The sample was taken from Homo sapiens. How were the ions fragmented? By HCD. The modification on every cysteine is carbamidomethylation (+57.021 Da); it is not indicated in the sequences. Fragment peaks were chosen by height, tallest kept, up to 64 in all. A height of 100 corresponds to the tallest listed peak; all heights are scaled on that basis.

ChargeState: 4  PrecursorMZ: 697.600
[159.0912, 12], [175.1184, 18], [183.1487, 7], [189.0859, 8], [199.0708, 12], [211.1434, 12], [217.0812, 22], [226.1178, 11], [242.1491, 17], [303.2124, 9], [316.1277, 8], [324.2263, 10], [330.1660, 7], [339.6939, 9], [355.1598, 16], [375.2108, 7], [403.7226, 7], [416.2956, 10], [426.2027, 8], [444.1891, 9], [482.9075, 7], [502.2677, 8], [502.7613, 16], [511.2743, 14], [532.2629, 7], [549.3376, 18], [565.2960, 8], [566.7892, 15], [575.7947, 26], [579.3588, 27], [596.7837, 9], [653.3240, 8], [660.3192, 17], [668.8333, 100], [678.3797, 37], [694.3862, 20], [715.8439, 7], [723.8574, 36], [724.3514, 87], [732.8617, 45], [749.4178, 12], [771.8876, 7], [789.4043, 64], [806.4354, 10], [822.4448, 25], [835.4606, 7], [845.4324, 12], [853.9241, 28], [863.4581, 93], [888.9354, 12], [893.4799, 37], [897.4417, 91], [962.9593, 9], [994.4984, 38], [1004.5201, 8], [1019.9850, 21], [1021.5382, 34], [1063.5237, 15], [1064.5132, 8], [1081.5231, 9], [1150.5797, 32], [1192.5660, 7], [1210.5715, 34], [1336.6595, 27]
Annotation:
159.0912 → imm W
175.1184 → y1
183.1487 → a2
189.0859 → internal-SE-CO
199.0708 → internal-SE-H2O
211.1434 → b2
217.0812 → internal-SE
226.1178 → internal-PQ
242.1491 → internal-LQ
303.2124 → y2
316.1277 → internal-WE
324.2263 → b3
330.1660 → internal-SEL
355.1598 → internal-PQE
416.2956 → y3
444.1891 → internal-QWE
502.2677 → y8-H2O++
502.7613 → y8-NH3++
511.2743 → y8++
549.3376 → b5
565.2960 → internal-PLPQE
566.7892 → y9-H2O++
575.7947 → y9++
579.3588 → y4
660.3192 → y10-NH3++
668.8333 → y10++
678.3797 → b6
694.3862 → y5
723.8574 → y11-H2O++
724.3514 → y11-NH3++
732.8617 → y11++
749.4178 → b7
789.4043 → y12++
806.4354 → b8
822.4448 → y6
835.4606 → a9
853.9241 → y13++
863.4581 → b9
888.9354 → y14-NH3++
893.4799 → y7
897.4417 → y14++
962.9593 → y15++
994.4984 → b10
1004.5201 → y8-NH3
1019.9850 → y17++
1021.5382 → y8
1063.5237 → b11-H2O
1064.5132 → b11-NH3
1081.5231 → b11
1150.5797 → y9
1192.5660 → b12-H2O
1210.5715 → b12
1336.6595 → y10
Proposed peptide: LPLPQEAGGMSELQWEQAQDYLKR (confidence 0.60); PLLPQEAGGMSELQWEQAQDYLKR (confidence 0.35)
Neutral mass: 2786.371 Da